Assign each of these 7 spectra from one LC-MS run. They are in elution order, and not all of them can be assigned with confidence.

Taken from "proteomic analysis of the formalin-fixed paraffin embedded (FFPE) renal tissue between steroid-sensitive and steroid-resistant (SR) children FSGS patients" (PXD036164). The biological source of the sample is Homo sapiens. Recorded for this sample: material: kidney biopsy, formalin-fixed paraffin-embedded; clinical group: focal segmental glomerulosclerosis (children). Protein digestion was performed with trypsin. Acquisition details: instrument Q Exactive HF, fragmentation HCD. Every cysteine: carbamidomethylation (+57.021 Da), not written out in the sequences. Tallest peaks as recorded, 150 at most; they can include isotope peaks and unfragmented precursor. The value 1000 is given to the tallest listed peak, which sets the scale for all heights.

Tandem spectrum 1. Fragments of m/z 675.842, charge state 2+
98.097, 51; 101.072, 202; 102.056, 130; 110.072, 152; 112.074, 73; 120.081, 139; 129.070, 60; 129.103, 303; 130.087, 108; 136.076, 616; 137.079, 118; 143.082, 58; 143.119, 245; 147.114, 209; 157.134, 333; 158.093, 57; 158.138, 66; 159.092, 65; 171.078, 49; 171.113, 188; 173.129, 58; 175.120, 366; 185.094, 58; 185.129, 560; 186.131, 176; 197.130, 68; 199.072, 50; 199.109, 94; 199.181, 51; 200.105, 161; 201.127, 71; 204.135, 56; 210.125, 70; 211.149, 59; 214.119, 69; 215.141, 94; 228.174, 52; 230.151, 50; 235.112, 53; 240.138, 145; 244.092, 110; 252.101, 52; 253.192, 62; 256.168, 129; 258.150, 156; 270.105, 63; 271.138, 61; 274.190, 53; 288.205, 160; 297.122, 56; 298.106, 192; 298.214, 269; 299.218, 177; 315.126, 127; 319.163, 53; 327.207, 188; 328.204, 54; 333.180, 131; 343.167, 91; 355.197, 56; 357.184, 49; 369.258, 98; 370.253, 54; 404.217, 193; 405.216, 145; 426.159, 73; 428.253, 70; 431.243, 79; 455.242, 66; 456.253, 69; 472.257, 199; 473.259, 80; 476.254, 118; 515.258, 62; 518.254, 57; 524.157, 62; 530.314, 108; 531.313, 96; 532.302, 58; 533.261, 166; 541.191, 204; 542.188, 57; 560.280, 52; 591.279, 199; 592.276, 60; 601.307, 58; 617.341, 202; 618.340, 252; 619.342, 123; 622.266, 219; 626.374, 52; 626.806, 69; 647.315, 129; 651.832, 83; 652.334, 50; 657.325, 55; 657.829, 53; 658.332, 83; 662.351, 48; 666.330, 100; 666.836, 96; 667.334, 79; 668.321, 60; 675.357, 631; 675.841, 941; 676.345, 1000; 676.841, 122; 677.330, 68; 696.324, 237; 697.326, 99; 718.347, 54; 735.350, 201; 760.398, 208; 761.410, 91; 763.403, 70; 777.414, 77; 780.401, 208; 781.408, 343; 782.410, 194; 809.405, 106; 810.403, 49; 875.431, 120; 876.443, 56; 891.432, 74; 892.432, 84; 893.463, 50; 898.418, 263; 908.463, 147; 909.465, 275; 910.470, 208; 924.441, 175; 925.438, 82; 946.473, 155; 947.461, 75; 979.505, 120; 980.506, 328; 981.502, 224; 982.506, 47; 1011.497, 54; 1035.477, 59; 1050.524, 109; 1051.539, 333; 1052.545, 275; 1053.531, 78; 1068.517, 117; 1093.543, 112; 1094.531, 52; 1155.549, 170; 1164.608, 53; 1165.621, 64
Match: KEFDINQQNSK
P(correct): 90%
Annotated peaks: 101.072 [Imm-Q], 102.056 [Imm-E], 120.081 [Imm-F], 129.103 [y1-H2O], 130.087 [y1-NH3], 147.114 [y1], 230.151 [a2], 240.138 [b2-H2O], 258.150 [b2], 476.254 [y4], 675.841 [parent++], 676.345 [parent++ isotope], 676.841 [parent++ 2nd isotope], 875.431 [b7], 946.473 [y8], 1093.543 [y9]
Likely also present: ALIAAQYSGAQVR, charge 2, m/z 674.38; its peaks: 175.120 [y1], 185.129 [b2], 274.190 [y2], 369.258 [b4], 530.314 [y5], 617.341 [y6], 979.505 [y9]

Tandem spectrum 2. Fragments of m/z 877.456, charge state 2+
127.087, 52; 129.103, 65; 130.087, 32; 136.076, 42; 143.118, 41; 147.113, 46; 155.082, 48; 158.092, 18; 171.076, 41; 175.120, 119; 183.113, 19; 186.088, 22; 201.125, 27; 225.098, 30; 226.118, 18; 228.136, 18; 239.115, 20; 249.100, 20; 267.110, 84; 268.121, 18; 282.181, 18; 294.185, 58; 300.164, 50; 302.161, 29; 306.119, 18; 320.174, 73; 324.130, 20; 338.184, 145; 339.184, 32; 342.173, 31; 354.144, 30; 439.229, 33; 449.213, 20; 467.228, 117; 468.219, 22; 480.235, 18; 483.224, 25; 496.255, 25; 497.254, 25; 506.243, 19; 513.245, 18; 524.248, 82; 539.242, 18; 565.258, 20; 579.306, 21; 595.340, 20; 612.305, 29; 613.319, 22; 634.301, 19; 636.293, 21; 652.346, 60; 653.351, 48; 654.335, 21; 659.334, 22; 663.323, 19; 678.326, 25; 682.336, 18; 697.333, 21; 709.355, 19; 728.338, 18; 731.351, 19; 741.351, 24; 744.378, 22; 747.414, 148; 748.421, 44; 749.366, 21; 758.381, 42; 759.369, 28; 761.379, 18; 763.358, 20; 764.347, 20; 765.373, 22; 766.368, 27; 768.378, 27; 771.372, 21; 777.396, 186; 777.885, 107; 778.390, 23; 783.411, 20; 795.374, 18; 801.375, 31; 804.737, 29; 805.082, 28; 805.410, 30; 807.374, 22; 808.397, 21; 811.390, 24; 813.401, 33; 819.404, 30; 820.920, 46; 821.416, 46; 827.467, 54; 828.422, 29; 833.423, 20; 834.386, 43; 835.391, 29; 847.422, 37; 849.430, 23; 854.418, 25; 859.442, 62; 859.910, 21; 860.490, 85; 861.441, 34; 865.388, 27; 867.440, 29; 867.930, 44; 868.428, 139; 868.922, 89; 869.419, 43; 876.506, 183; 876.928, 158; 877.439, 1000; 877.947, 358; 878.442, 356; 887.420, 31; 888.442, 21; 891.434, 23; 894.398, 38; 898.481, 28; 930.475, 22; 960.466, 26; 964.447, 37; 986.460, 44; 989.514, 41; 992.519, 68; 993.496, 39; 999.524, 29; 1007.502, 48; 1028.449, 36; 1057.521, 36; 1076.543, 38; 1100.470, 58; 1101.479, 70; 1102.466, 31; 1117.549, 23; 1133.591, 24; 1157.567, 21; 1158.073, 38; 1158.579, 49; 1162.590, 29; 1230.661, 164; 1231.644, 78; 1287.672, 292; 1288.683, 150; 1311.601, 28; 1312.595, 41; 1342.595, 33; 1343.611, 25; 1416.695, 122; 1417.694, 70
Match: LSHEGPGSELPAGALYR
P(correct): 99%
Annotated peaks: 136.076 [Imm-Y], 158.092 [y1-NH3], 175.120 [y1], 183.113 [b2-H2O], 201.125 [b2], 226.118 [int. PAG], 282.181 [int. LPA], 306.119 [int. HEG-H2O], 320.174 [b3-H2O], 324.130 [int. HEG], 338.184 [b3], 339.184 [b3 isotope], 354.144 [int. SHE], 439.229 [a4], 449.213 [b4-H2O], 467.228 [b4], 496.255 [a5], 506.243 [b5-H2O], 524.248 [b5], 678.326 [b7], 747.414 [y7], 748.421 [y7 isotope], 768.378 [y15-H2O++], 777.396 [y15++], 820.920 [y16++], 821.416 [y16++ isotope], 860.490 [y8], 868.428 [parent-H2O++], 868.922 [parent-H2O++ isotope], 869.419 [parent-H2O++ 2nd isotope], 894.398 [b9], 1007.502 [b10], 1133.591 [y11], 1157.567 [b12-H2O], 1230.661 [y12], 1287.672 [y13], 1288.683 [y13 isotope], 1416.695 [b15], 1417.694 [b15 isotope]

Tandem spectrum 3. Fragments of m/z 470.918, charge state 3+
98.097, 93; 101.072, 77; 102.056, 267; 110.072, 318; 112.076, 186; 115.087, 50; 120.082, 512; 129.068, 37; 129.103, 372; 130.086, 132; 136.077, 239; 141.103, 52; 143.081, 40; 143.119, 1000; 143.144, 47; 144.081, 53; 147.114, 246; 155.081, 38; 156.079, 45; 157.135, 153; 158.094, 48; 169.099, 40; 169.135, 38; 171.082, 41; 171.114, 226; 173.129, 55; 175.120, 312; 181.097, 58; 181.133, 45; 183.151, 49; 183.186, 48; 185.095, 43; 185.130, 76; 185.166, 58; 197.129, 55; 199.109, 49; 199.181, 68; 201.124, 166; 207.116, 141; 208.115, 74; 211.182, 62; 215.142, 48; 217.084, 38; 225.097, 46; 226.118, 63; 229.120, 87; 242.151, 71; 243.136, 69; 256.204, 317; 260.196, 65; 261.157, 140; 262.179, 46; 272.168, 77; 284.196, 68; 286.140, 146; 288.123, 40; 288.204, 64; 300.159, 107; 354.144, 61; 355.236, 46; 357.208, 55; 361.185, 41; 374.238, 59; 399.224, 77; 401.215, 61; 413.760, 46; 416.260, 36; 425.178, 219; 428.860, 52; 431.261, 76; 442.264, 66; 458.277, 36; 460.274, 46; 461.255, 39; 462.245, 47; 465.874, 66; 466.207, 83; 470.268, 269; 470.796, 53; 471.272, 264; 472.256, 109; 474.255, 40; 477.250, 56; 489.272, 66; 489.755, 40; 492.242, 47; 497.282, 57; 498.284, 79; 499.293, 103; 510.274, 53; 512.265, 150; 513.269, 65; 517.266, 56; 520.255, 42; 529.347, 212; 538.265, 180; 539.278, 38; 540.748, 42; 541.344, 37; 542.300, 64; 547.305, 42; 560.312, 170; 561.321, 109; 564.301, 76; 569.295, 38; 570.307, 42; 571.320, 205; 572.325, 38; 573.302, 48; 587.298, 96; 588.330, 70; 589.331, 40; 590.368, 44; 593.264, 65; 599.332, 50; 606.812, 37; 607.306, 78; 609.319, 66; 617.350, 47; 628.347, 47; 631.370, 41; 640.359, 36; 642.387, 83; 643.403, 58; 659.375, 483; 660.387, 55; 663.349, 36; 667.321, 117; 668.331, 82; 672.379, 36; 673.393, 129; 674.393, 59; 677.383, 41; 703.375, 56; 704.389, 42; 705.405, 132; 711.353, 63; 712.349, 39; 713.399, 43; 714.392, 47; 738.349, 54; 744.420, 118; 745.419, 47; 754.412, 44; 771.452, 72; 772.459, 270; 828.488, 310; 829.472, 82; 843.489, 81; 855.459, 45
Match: HSEALEALENGIK
P(correct): 99%
Annotated peaks: 102.056 [Imm-E], 110.072 [Imm-H], 129.103 [y1-H2O], 130.086 [y1-NH3], 147.114 [y1], 225.097 [b2], 260.196 [y2], 354.144 [b3], 425.178 [b4], 431.261 [y4], 510.274 [a5], 520.255 [b5-H2O], 538.265 [b5], 542.300 [y5-H2O], 560.312 [y5], 667.321 [b6], 673.393 [y6], 674.393 [y6 isotope], 738.349 [b7], 744.420 [y7], 745.419 [y7 isotope], 855.459 [y8-H2O]

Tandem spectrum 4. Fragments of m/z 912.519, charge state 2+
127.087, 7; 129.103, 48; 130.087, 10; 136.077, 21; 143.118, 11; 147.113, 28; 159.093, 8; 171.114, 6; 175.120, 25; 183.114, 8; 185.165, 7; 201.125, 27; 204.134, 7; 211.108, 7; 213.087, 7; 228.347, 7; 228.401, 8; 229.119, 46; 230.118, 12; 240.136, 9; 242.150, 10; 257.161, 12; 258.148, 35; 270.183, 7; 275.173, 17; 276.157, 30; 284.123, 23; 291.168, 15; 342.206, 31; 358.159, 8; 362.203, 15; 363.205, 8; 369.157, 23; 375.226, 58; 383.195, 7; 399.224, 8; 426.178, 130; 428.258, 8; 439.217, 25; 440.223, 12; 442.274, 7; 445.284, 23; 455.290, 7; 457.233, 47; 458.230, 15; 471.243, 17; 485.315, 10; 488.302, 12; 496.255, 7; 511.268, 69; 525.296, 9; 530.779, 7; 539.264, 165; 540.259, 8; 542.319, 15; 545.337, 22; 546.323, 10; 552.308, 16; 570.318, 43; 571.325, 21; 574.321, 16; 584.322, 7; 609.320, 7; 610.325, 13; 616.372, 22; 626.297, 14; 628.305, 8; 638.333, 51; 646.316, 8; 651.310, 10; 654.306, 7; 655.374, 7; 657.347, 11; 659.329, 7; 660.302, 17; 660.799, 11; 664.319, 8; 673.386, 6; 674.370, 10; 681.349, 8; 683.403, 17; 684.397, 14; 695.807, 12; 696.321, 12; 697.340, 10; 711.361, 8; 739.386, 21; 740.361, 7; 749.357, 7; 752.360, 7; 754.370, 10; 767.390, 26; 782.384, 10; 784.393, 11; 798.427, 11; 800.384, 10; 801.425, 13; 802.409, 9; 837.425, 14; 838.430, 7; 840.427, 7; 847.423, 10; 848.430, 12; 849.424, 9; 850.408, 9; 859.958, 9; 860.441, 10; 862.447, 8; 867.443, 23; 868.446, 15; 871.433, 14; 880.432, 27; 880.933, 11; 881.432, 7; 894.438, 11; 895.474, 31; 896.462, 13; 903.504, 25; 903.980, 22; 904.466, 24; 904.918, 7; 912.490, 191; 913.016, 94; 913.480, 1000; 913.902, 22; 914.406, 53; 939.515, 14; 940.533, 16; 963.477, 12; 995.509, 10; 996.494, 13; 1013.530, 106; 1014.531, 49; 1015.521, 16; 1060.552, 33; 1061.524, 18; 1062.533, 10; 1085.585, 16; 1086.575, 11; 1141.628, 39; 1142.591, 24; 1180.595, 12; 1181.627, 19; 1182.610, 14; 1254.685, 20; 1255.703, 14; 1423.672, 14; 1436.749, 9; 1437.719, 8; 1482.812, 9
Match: EVIDLLKPDQVEGIQK
P(correct): 99%
Annotated peaks: 129.103 [y1-H2O], 130.087 [y1-NH3], 147.113 [y1], 201.125 [a2], 211.108 [b2-H2O], 229.119 [b2], 257.161 [y2-H2O], 258.148 [y2-NH3], 275.173 [y2], 342.206 [b3], 399.224 [int. VEGI], 428.258 [y4-NH3], 439.217 [b4-H2O], 440.223 [b4-H2O isotope], 445.284 [y4], 455.290 [int. IDLL], 457.233 [b4], 542.319 [a5], 552.308 [b5-H2O], 570.318 [b5], 571.325 [b5 isotope], 574.321 [y5], 655.374 [y6-H2O], 673.386 [y6], 683.403 [b6], 684.397 [y12++], 903.504 [parent-H2O++], 903.980 [parent-NH3++], 995.509 [y9-H2O], 996.494 [y9-NH3], 1013.530 [y9], 1014.531 [y9 isotope], 1141.628 [y10], 1254.685 [y11], 1436.749 [b13], 1482.812 [y13]

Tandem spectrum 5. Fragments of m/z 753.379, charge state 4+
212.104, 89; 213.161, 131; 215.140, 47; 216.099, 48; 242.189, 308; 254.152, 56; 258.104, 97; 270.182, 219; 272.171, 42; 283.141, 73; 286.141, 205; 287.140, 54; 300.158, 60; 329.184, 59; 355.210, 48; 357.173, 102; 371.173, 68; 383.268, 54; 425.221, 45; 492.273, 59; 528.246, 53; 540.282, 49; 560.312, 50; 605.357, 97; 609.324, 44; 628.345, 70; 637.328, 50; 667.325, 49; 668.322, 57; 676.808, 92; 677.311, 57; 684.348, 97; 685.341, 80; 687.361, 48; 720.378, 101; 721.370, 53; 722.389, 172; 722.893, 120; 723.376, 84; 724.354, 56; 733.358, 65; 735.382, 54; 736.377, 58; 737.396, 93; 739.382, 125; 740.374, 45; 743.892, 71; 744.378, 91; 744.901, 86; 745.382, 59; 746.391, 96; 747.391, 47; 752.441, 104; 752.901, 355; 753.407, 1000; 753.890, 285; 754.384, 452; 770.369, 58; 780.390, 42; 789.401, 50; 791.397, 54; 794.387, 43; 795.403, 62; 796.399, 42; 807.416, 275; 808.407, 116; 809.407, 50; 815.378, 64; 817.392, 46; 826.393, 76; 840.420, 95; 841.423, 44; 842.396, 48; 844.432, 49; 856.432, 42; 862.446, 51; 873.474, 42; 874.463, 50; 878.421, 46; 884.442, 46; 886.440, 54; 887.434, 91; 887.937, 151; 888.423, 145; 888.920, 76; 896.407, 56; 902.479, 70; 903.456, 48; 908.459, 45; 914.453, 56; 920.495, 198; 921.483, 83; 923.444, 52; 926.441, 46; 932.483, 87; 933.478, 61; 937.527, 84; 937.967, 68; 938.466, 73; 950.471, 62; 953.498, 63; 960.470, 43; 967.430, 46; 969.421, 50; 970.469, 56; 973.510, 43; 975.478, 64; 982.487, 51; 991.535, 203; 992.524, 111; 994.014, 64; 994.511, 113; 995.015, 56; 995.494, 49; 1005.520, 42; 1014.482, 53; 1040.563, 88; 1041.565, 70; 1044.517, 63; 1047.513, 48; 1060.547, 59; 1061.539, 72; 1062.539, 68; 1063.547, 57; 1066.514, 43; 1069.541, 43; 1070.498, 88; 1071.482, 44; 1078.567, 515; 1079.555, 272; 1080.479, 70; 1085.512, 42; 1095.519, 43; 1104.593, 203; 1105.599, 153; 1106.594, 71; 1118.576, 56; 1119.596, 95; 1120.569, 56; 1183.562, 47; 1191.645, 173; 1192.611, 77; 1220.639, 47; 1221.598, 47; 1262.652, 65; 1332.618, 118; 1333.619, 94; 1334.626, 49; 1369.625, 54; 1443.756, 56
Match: VAGVETQHGSIQTPCVVNCAGVWASAVGR
P(correct): 60%
Annotated peaks: 540.282 [b11++], 560.312 [y6], 667.325 [b7-H2O], 668.322 [b7-NH3], 685.341 [b7], 723.376 [y14++], 746.391 [y7], 747.391 [y7 isotope], 794.387 [y15-H2O++], 902.479 [y9], 973.510 [y10], 1014.482 [y19-NH3++], 1061.539 [b11-H2O], 1062.539 [b11-H2O isotope], 1066.514 [y20++], 1079.555 [b11]
Likely also present: VADALTNAVAHVDDM(ox)PNALSALSDLHAHK, charge 4, m/z 753.88; its peaks: 286.141 [b3], 355.210 [y3], 357.173 [b4], 720.378 [y6], 920.495 [y8], 1063.547 [b11], 1078.567 [y10], 1191.645 [y11]

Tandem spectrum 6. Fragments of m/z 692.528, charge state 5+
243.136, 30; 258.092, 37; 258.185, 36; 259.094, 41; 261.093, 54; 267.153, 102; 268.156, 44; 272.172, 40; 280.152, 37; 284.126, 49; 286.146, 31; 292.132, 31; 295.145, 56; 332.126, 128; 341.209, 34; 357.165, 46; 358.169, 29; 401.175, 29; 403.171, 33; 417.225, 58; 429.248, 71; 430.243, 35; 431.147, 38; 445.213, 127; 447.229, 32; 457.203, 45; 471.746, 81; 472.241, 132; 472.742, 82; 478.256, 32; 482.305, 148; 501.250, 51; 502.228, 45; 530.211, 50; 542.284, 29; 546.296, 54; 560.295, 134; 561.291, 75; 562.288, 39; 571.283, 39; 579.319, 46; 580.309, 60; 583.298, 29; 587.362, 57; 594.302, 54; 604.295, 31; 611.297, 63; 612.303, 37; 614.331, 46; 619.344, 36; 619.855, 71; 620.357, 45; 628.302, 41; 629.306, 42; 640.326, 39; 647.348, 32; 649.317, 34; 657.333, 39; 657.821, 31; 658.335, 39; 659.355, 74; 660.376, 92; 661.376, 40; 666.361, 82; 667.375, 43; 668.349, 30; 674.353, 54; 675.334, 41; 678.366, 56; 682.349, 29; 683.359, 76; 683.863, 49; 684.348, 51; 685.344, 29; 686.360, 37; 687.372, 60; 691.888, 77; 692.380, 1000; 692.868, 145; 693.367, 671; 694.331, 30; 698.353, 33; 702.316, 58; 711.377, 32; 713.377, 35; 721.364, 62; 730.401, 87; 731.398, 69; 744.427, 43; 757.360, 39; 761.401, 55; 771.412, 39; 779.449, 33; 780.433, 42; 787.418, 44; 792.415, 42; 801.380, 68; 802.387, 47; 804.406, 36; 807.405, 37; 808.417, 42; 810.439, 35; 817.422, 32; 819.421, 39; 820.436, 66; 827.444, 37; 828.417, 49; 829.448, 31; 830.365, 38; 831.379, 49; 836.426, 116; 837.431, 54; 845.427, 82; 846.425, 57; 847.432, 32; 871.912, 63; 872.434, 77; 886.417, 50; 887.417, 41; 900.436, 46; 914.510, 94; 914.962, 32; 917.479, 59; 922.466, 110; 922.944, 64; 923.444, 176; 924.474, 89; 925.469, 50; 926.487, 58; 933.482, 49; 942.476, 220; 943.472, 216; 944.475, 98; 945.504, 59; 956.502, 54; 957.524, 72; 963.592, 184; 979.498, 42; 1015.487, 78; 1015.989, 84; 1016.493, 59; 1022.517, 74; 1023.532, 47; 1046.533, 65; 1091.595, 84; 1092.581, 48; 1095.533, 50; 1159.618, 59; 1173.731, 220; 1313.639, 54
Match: MEAIPCVVGDEEVWTSDVQYQVSPFNHGHK
P(correct): 90%
Annotated peaks: 261.093 [b2], 332.126 [b3], 445.213 [b4], 478.256 [y4], 657.333 [y11++], 721.364 [y12++], 801.380 [b7], 802.387 [b7 isotope], 828.417 [y14++], 836.426 [y7], 837.431 [y7 isotope], 871.912 [y15++], 900.436 [b8], 923.444 [y8], 1015.487 [y17++], 1015.989 [y17++ isotope], 1016.493 [y17++ 2nd isotope], 1022.517 [y9], 1313.639 [y11]

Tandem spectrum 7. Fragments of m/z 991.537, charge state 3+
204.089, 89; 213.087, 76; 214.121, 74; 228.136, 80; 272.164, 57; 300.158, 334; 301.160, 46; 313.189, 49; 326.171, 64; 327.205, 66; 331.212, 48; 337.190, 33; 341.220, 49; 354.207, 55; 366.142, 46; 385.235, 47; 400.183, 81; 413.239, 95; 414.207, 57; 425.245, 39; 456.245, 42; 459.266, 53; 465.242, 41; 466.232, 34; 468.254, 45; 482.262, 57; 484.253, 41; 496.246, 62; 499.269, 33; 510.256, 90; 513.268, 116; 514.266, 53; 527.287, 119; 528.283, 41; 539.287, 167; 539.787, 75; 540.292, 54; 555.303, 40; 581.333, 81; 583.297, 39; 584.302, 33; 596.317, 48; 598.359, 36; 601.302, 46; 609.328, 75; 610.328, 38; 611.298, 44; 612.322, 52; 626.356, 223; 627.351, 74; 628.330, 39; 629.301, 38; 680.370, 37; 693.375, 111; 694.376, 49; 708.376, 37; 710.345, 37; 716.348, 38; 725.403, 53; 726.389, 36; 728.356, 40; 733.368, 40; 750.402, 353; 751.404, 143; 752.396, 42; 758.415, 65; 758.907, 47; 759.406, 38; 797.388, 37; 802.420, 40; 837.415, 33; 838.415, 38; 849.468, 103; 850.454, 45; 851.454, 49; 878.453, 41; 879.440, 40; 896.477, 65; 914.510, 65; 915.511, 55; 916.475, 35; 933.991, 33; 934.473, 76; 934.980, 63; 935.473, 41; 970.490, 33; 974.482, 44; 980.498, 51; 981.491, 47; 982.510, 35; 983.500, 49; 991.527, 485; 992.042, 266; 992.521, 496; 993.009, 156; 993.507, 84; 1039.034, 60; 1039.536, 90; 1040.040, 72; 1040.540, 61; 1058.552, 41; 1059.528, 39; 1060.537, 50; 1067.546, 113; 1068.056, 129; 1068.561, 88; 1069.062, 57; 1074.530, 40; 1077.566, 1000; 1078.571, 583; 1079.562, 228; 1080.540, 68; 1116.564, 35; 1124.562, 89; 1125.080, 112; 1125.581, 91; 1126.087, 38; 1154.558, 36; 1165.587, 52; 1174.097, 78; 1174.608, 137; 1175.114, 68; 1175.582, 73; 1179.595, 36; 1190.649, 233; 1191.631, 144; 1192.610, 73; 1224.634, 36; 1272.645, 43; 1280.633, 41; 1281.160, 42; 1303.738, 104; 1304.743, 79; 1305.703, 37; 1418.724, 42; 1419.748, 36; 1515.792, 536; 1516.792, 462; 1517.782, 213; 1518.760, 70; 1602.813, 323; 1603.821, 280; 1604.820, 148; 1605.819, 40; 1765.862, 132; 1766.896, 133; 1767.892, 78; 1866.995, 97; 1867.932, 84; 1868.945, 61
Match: ADIINVVNGPITYSPDILPMVGPHQGVR
P(correct): 99%
Annotated peaks: 213.087 [int. PD], 228.136 [int. IN], 272.164 [a3], 300.158 [b3], 301.160 [b3 isotope], 313.189 [int. NVV], 326.171 [int. PDI], 327.205 [int. INV], 331.212 [y3], 341.220 [int. IIN], 413.239 [b4], 425.245 [y8++], 456.245 [int. DIIN], 459.266 [y4], 510.256 [b5-NH3], 527.287 [b5], 539.287 [y10++], 539.787 [y10++ isotope], 540.292 [y10++ 2nd isotope], 596.317 [y5], 598.359 [a6], 609.328 [b6-NH3], 610.328 [b6-NH3 isotope], 626.356 [b6], 693.375 [y6], 694.376 [y6 isotope], 733.368 [y7-NH3], 750.402 [y7], 751.404 [y7 isotope], 758.415 [y14++], 849.468 [y8], 879.440 [b9-NH3], 896.477 [b9], 933.991 [y17++], 980.498 [y9], 991.527 [parent+++], 1039.034 [y19++], 1039.536 [y19++ isotope], 1040.040 [y19++ 2nd isotope], 1040.540 [y19++ 3rd isotope], 1058.552 [y20-H2O++], 1060.537 [y10-NH3], 1067.546 [y20++], 1068.056 [y20++ isotope], 1068.561 [y20++ 2nd isotope], 1069.062 [y20++ 3rd isotope], 1077.566 [y10], 1078.571 [y10 isotope], 1124.562 [y21++], 1165.587 [y22-NH3++], 1174.097 [y22++], 1174.608 [y22++ isotope], 1175.114 [y22++ 2nd isotope], 1190.649 [y11], 1303.738 [y12], 1304.743 [y12 isotope], 1515.792 [y14], 1516.792 [y14 isotope], 1517.782 [y14 2nd isotope], 1602.813 [y15], 1603.821 [y15 isotope], 1604.820 [y15 2nd isotope], 1605.819 [y15 3rd isotope]